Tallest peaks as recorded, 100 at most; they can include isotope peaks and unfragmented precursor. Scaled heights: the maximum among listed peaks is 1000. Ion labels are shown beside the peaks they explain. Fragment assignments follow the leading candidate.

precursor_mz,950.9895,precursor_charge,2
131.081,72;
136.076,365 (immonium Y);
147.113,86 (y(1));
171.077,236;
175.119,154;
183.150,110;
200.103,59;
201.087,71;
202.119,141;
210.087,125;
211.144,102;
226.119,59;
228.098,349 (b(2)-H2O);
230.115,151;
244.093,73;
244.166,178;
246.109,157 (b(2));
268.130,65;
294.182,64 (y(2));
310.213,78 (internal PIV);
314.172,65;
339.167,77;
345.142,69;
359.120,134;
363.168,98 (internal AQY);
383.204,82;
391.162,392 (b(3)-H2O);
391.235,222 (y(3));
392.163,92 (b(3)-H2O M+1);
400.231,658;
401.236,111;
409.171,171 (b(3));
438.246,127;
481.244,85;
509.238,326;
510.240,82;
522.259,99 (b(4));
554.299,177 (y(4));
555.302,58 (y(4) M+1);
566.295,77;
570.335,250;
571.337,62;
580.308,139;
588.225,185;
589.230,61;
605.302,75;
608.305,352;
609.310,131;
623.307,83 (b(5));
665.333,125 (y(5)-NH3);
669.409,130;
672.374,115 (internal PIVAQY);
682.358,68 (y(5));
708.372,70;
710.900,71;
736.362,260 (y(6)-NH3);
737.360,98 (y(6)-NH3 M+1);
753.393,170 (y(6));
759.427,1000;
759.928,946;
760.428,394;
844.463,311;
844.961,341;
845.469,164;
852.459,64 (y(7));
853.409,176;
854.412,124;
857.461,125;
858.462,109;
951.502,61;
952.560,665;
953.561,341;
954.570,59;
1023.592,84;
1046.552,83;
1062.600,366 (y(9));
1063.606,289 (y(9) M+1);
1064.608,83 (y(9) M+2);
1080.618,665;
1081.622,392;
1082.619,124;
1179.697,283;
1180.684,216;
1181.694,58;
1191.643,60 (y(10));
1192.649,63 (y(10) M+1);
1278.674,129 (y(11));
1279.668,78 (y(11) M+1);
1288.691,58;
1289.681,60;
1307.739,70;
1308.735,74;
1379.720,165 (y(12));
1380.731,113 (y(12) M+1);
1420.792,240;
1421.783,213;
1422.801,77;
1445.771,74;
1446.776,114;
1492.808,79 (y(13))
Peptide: (cam)-STYLTSEPIVAQYPFK (moderate, 70%); else something else (very low, 30%)
Neutral mass: 1899.964 Da

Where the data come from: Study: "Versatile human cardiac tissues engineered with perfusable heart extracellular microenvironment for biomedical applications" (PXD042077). Sample from Sus scrofa domesticus. Conditions of this sample: material: decellularized heart extracellular matrix hydrogel. The proteins had been digested by trypsin. Peptides were fragmented with HCD and the spectra were recorded on Q Exactive HF.